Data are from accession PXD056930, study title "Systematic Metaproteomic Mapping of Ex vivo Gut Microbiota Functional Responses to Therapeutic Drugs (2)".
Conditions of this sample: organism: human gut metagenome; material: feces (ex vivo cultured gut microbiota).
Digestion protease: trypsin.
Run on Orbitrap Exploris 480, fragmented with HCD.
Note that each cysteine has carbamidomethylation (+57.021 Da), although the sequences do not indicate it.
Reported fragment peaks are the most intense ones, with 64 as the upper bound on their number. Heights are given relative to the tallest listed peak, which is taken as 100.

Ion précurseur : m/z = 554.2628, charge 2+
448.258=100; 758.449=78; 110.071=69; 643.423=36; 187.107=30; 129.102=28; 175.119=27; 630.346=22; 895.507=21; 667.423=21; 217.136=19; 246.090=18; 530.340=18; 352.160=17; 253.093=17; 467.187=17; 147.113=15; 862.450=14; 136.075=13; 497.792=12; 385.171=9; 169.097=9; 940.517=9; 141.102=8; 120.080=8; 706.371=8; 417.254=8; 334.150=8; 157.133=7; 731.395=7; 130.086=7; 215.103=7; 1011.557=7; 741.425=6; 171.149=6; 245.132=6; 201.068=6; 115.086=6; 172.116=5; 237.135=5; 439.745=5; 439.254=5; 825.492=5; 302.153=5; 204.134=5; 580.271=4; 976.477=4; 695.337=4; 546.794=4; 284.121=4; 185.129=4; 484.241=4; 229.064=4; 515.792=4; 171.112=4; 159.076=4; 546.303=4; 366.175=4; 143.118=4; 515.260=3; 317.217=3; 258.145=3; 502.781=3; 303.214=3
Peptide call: MNMTPSEAVK
Posterior probability: 0.90
Other contenders: none in contention
PTMs: none | Elemental formula: C45H78N12O16S2 | Precursor mass error: +0.9 ppm | Share of listed intensity explained: 14% | Backbone bonds with an ion: 6 of 9 | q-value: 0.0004 | Neutral mass: 1106.511 Da
Fragment matches:
* 129.102 = y1-18
* 630.346 = y6
* 246.090 = b2
* 147.113 = y1
* 731.395 = y7
* 130.086 = y1-17
* 976.477 = y9
* 229.064 = b2-17
* 317.217 = y3
* 258.145 = y5-18^2